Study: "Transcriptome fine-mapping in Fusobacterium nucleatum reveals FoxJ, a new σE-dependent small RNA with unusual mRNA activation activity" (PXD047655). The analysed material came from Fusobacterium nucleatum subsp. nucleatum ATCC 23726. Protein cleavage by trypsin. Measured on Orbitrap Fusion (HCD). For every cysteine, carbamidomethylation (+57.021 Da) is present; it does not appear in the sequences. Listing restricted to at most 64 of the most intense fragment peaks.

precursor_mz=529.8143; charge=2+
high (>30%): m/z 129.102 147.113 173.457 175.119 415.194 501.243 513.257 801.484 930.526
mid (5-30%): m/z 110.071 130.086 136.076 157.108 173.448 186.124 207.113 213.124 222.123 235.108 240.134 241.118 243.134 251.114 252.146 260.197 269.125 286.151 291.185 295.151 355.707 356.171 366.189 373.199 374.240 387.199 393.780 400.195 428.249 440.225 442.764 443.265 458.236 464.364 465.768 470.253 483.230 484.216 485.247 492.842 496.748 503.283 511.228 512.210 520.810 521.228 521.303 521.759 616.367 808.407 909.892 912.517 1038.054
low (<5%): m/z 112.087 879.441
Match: KEGKLENLK, probability 99%
Explained intensity: 38%; Protein match: Glutamine--fructose-6-phosphate aminotransferase [isomerizing] (glmS, Q8RG65); Observed mass: 1057.614 Da; Order not fixed by the main ion series: G3-K4
Labelled peaks:
y1-H2O: 129.10
y7: 801.48
y1: 147.11
y8: 930.53
y1-NH3: 130.09
p-NH3^2: 521.30
b8: 912.52
y5: 616.37
b2-H2O: 240.13
y4: 503.28
y4^2: 252.15
y3: 374.24
b4: 443.27
y2: 260.20
p-H2O^2: 520.81
internal-EGKL: 428.25
b2-NH3: 241.12
y8^2: 465.77